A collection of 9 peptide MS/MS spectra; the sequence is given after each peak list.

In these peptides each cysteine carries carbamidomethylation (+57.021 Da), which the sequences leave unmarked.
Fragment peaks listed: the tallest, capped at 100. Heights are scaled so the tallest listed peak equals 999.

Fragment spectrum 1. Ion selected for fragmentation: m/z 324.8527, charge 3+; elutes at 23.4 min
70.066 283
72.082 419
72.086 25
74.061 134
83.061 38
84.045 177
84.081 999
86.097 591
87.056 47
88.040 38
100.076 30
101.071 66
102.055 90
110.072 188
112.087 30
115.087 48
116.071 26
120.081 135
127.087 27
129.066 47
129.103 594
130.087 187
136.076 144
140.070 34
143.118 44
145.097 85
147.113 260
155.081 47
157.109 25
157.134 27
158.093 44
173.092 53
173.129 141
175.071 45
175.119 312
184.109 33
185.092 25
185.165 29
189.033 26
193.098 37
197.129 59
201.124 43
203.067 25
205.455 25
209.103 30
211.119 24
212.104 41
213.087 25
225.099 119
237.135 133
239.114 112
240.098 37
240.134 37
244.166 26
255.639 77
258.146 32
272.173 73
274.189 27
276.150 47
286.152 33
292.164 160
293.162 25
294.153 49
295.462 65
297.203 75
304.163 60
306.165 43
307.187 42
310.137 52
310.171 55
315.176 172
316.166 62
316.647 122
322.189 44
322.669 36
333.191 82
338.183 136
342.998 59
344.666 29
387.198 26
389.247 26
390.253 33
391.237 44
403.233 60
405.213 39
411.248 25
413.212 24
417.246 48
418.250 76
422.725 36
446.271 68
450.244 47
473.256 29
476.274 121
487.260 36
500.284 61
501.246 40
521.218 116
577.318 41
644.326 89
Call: KTVGHQFR
Confidence: confident
Other contenders: nothing close
Monoisotopic mass: 971.5301 Da; Mass error: +6.3 ppm; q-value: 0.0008
Assigned peaks: 84.081 [K-17 immonium], 72.082 [V immonium], 175.119 [y1], 110.072 [H immonium], 84.045 [Q-17 immonium], 120.081 [F immonium], 74.061 [T immonium], 644.326 [y5], 101.071 [Q immonium], 294.153 [y4^2+], 450.244 [y3], 158.093 [y1-17], 322.189 [y2], 422.725 [y7^2+], 322.669 [y5^2+], 112.087 [R-17 immonium], 157.109 [y1-18]

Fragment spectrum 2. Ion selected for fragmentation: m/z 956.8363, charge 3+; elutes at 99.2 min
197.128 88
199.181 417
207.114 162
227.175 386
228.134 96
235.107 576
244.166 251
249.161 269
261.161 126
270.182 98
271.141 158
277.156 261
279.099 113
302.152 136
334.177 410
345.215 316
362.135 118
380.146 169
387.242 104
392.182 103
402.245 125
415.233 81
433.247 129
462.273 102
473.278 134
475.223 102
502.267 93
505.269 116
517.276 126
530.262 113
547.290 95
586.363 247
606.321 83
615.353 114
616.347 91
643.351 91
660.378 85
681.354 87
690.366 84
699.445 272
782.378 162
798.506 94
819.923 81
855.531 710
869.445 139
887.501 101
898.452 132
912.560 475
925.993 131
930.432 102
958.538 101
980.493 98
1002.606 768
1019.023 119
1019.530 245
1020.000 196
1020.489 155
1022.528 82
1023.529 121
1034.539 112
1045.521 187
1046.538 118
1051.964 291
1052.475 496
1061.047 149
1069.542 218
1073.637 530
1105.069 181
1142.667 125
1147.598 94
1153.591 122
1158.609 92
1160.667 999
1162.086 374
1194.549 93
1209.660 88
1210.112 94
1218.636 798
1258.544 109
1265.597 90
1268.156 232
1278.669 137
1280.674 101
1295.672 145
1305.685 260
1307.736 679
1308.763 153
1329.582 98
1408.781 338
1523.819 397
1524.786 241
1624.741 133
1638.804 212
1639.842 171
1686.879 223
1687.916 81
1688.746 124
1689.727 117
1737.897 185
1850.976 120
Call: YAVVLNATWLVNSAAHLFGYRPYDK
Confidence: confident
Other contenders: nothing close
Monoisotopic mass: 2867.4759 Da; Mass error: +3.9 ppm; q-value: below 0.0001; Taxon: Homo sapiens
Assigned peaks: 1218.636 [y21^2+], 235.107 [b2], 334.177 [b3], 1162.086 [y20^2+], 1019.530 [y17^2+ M+1], 1524.786 [y13], 1268.156 [y22^2+], 1069.542 [y18^2+], 1638.804 [y14], 1045.521 [y8], 1737.897 [y15], 1105.069 [y19^2+], 207.114 [a2], 1061.047 [y18-17^2+], 1295.672 [y10], 869.445 [y15^2+], 898.452 [y7], 925.993 [y16^2+], 433.247 [b4], 1153.591 [y20-17^2+], 1850.976 [y16], 1019.023 [y17^2+], 270.182 [int AVV], 1210.112 [y21-17^2+], 1158.609 [y9], 643.351 [b6-17], 660.378 [b6], 819.923 [y14^2+], 415.233 [b4-18]

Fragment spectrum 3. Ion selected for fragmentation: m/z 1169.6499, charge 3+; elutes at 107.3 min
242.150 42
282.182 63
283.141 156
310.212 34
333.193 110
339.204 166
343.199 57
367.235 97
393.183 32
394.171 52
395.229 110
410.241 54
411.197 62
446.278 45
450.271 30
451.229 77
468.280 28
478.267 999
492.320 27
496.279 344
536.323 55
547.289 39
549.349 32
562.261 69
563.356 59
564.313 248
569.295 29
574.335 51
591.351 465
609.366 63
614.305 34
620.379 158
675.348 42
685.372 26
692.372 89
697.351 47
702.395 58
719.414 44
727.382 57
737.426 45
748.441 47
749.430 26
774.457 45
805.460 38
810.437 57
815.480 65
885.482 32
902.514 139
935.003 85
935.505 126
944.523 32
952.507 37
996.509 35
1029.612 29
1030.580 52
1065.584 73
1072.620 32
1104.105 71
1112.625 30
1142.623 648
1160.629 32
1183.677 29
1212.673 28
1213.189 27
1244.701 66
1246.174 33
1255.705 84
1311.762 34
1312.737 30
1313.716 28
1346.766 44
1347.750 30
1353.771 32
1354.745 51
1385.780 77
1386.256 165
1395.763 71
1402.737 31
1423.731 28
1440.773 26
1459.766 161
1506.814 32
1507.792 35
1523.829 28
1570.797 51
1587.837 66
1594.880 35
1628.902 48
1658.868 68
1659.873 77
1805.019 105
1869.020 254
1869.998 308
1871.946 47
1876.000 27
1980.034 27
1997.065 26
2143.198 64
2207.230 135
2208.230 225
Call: [-17.0265]-QGLLTIQPGQPALPLQPLAQGM[+15.9949]IPTELQQLWK
Confidence: confident
Other contenders: nothing close
Monoisotopic mass: 3505.9007 Da; Mass error: +7.7 ppm; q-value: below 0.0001; Taxon: Homo sapiens
Assigned peaks: 478.267 [b5-18], 1142.623 [y9], 591.351 [b6-18], 496.279 [b5], 1869.020 [y16], 564.313 [int PGQPAL], 2208.230 [y19 M+1], 339.204 [int IQP], 1459.766 [y12], 620.379 [int PALPLQ], 283.141 [int QPG], 2207.230 [y19], 935.505 [y16^2+ M+1], 395.229 [b4], 333.193 [y2], 367.235 [a4], 935.003 [y16^2+], 1255.705 [y10], 1659.873 [y14 M+1], 451.229 [int PGQPA], 1104.105 [y19^2+], 1395.763 [y12-64], 1658.868 [y14], 1244.701 [y22^2+], 1587.837 [y13], 815.480 [y6], 2143.198 [y19-64], 609.366 [b6], 282.182 [int PAL], 411.197 [int QPGQ], 702.395 [y5], 343.199 [int TIQ], 410.241 [int QPAL], 1570.797 [y13-17], 574.335 [y4], 697.351 [int PTELQQ], 737.426 [b7], 446.278 [y3], 719.414 [b7-18], 242.150 [int IQ], 944.523 [y7], 1160.629 [y20^2+], 1402.737 [y11], 569.295 [int PTELQ], 468.280 [a5], 1523.829 [y13-64], 492.320 [int PALPL], 1980.034 [y17-17], 1997.065 [y17], 1440.773 [y26-18^2+], 685.372 [y5-17]

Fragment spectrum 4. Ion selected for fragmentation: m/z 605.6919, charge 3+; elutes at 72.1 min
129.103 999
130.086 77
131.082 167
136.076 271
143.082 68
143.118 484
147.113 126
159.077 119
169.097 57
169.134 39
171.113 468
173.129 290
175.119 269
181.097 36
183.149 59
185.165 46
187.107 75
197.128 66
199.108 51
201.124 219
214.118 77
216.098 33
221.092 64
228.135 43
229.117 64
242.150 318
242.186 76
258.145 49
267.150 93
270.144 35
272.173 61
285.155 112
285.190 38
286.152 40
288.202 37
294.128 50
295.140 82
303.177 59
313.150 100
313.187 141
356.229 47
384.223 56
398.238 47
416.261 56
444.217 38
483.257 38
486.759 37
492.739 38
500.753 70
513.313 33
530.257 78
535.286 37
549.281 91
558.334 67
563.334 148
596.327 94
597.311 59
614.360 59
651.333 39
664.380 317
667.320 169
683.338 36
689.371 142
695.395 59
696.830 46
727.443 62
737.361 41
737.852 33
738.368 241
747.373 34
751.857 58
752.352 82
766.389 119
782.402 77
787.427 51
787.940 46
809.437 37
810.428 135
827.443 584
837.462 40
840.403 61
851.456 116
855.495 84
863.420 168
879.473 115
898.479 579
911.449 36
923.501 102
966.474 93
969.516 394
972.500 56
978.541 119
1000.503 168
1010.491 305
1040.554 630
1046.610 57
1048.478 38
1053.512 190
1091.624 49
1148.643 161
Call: LKPTNLGIVLVHGYYK
Confidence: fairly confident
Other contenders: nothing close
Monoisotopic mass: 1814.0454 Da; Mass error: +4.6 ppm; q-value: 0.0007; Taxon: Homo sapiens
Assigned peaks: 129.103 [y1-18], 136.076 [Y immonium], 667.320 [y5], 1148.643 [y10], 147.113 [y1], 978.541 [y8], 766.389 [y6], 879.473 [y7], 530.257 [y4], 130.086 [y1-17], 242.186 [b2], 1091.624 [y9]

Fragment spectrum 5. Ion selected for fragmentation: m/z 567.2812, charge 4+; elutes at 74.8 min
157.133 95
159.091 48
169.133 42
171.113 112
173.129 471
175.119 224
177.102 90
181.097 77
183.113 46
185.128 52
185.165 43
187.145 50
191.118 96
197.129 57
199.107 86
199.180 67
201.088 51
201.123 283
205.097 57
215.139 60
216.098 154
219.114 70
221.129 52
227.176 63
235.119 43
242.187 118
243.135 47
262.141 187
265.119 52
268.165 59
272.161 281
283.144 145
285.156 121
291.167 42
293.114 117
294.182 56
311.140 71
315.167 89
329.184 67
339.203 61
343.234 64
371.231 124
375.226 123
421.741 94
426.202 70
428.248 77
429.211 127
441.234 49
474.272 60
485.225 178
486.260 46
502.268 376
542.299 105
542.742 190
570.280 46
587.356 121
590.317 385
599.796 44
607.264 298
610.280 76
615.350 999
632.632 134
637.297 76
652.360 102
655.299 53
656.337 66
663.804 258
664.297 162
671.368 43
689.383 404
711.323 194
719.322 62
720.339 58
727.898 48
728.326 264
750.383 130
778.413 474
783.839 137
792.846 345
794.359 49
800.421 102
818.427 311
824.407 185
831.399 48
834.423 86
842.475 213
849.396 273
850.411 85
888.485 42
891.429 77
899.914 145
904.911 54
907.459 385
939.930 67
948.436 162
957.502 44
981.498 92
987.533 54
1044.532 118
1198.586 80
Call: SLAVPTIEELEDEEERNHR
Confidence: confident
Other contenders: nothing close
Monoisotopic mass: 2265.0873 Da; Mass error: +3.7 ppm; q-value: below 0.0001; Taxon: Homo sapiens
Assigned peaks: 173.129 [a2], 792.846 [y12^2+], 607.264 [y9^2+], 201.123 [b2], 272.161 [b3], 849.396 [y13^2+], 728.326 [y11^2+], 663.804 [y10^2+], 175.119 [y1], 542.742 [y8^2+], 485.225 [y7^2+], 948.436 [y15^2+], 899.914 [y14^2+], 783.839 [y12-18^2+], 632.632 [y15^3+], 371.231 [b4], 939.930 [y15-17^2+], 343.234 [a4], 719.322 [y11-18^2+], 268.165 [int AVP], 655.299 [y10-17^2+], 441.234 [int PTIE], 183.113 [b2-18], 570.280 [int PTIEE]

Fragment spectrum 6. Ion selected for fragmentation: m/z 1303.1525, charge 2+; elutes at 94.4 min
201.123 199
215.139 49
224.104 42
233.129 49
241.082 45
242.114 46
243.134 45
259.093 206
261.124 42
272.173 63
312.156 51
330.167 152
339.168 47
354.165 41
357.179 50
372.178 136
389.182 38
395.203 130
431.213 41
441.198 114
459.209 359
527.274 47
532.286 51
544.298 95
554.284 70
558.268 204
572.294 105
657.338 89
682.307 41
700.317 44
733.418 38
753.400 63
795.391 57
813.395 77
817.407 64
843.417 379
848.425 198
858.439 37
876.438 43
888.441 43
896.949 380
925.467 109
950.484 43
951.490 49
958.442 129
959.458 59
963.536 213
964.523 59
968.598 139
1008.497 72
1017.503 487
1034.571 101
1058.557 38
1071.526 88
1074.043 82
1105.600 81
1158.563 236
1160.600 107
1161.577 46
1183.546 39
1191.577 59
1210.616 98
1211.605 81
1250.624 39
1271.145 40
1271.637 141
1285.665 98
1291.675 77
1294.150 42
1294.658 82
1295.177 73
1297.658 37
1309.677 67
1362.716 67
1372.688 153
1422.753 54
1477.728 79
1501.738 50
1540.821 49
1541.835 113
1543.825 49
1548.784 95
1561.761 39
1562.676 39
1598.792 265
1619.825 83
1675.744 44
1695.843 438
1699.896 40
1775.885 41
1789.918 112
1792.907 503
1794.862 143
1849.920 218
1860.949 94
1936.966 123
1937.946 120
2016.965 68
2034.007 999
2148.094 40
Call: SLEELPSGPPPETLSLDWVYGYR
Confidence: confident
Other contenders: nothing close
Monoisotopic mass: 2604.2748 Da; Mass error: +6.0 ppm; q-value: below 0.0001; Taxon: Homo sapiens
Assigned peaks: 2034.007 [y18], 1792.907 [y15], 1017.503 [y18^2+], 1695.843 [y14], 896.949 [y15^2+], 843.417 [y6], 459.209 [b4], 1598.792 [y13], 1158.563 [y9], 1849.920 [y16], 259.093 [int EE], 558.268 [y4], 201.123 [b2], 848.425 [y14^2+], 1372.688 [y11], 330.167 [b3], 1271.637 [y10], 372.178 [int LEE], 395.203 [y3], 958.442 [y7], 1936.966 [y17], 441.198 [b4-18], 925.467 [y16^2+], 572.294 [b5], 544.298 [a5], 657.338 [y5], 1071.526 [y8], 1294.658 [prec-18^2+ M+1], 1074.043 [y19^2+], 813.395 [b8], 1008.497 [y18-18^2+], 554.284 [b5-18], 2016.965 [y18-17], 795.391 [b8-18], 312.156 [b3-18], 1501.738 [y12], 215.139 [int TL], 339.168 [int PSGP], 242.114 [int PSG], 243.134 [int LE], 241.082 [int EE-18], 888.441 [y15-17^2+], 224.104 [int PSG-18], 1294.150 [prec-18^2+], 1775.885 [y15-17], 354.165 [int LEE-18], 431.213 [a4], 1250.624 [y22-18^2+]

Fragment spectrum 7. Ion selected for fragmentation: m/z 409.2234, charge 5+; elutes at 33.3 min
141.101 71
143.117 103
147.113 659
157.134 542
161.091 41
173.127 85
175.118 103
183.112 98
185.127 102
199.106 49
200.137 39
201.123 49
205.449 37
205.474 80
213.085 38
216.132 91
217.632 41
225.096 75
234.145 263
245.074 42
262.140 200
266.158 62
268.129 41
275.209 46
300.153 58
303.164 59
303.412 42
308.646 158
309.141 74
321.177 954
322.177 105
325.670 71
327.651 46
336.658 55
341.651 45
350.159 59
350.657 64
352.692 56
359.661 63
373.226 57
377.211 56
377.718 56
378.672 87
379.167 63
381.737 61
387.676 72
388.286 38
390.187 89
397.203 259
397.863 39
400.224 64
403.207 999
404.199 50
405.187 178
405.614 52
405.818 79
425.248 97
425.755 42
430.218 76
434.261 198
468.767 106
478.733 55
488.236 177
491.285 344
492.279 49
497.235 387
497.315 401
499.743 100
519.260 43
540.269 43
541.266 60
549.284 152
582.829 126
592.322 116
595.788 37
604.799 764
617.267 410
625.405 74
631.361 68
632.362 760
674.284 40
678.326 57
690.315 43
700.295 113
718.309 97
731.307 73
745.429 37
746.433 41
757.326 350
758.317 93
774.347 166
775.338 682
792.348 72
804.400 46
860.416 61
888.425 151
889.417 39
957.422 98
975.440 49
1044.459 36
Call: AERPSHTVDISSHKPPKR
Confidence: confident
Other contenders: nothing close
Monoisotopic mass: 2041.0817 Da; Mass error: -0.5 ppm; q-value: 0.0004; Taxon: Homo sapiens
Assigned peaks: 632.362 [y11^2+], 497.315 [y4], 497.235 [b9^2+], 488.236 [b9-18^2+], 582.829 [y10^2+], 468.767 [y8^2+], 175.118 [y1], 425.248 [y7^2+], 390.187 [b7^2+], 405.818 [prec-17^5+], 625.405 [y5], 381.737 [y6^2+], 860.416 [b8-18], 541.266 [b5], 373.226 [y6-17^2+], 678.326 [b6], 405.614 [prec-18^5+], 975.440 [b9-18], 745.429 [y6-17]

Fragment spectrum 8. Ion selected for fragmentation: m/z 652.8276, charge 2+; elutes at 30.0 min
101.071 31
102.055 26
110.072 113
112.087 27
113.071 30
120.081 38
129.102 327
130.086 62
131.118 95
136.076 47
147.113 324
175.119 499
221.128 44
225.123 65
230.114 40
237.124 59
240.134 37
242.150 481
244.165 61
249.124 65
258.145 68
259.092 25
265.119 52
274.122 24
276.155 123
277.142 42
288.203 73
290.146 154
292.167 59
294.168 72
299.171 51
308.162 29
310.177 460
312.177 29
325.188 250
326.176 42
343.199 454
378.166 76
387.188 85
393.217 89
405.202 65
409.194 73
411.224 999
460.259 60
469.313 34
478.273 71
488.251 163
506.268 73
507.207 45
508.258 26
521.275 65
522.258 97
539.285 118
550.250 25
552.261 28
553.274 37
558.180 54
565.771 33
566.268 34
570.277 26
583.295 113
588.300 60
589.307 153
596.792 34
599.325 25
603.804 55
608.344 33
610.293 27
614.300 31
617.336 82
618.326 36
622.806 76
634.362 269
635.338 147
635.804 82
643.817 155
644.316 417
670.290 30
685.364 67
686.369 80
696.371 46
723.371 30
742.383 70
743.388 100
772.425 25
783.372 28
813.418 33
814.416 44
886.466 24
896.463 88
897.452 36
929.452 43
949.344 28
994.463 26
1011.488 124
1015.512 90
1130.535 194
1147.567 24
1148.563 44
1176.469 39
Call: HRDLLHNEDR
Confidence: confident
Other contenders: nothing close
Monoisotopic mass: 1303.6381 Da; Mass error: +1.9 ppm; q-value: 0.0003; Taxon: Homo sapiens
Assigned peaks: 175.119 [y1], 644.316 [prec-17^2+], 1130.535 [b9], 643.817 [prec-18^2+], 290.146 [y2], 1011.488 [y8], 276.155 [b2-18], 110.072 [H immonium], 1015.512 [b8], 896.463 [y7], 409.194 [b3], 294.168 [b2], 277.142 [b2-17], 566.268 [b9^2+ M+1], 565.771 [b9^2+], 670.290 [y5], 783.372 [y6], 112.087 [R-17 immonium], 102.055 [E immonium], 508.258 [b8^2+], 994.463 [y8-17], 772.425 [b6], 886.466 [b7]

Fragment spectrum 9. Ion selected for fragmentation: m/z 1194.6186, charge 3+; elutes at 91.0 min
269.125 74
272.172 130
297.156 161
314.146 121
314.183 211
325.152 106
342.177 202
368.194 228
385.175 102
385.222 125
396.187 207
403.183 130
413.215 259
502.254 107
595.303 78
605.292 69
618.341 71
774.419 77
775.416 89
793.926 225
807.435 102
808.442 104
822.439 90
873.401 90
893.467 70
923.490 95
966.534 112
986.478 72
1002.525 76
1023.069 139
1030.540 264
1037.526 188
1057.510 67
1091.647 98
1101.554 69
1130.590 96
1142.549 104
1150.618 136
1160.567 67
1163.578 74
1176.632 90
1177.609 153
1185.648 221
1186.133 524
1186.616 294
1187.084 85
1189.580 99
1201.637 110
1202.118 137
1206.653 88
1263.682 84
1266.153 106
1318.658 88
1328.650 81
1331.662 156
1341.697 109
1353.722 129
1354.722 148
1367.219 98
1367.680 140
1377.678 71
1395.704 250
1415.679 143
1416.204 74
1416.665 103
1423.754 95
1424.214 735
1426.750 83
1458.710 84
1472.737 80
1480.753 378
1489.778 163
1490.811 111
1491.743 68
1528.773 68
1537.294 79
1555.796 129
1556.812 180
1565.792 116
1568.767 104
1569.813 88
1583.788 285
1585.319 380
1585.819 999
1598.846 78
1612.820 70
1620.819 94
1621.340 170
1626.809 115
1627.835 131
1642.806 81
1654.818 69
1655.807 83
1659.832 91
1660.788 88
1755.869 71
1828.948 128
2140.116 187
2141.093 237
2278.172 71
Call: AGNVAPGTFTLYLHPVDNQPPEILNTGFTIQEK
Confidence: fairly confident
Other contenders: nothing close
Monoisotopic mass: 3580.8202 Da; Mass error: +3.8 ppm; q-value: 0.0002; Taxon: Homo sapiens
Assigned peaks: 1585.819 [y28^2+ M+1], 1585.319 [y28^2+], 1186.616 [y21-18^2+], 413.215 [b5], 793.926 [y14^2+], 314.183 [a4], 396.187 [b5-17], 342.177 [b4], 1037.526 [y9], 2140.116 [y19], 1489.778 [y13], 1150.618 [y10], 1828.948 [y16], 385.222 [a5], 325.152 [b4-17], 923.490 [y8], 1620.819 [y29^2+], 822.439 [y7], 1569.813 [y14-17], 1187.084 [y21-17^2+], 1263.682 [y11], 1472.737 [y13-17], 1755.869 [y32^2+], 618.341 [y5]

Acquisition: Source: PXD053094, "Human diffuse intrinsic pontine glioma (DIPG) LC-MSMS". The analysed material came from Homo sapiens. Sample conditions: material: anti-Flag immunoprecipitate from whole-cell lysate; extract: Flag affinity pull-down, SDS-PAGE gel bands. Digested with trypsin. Note that the data were acquired on Q Exactive HF with HCD fragmentation.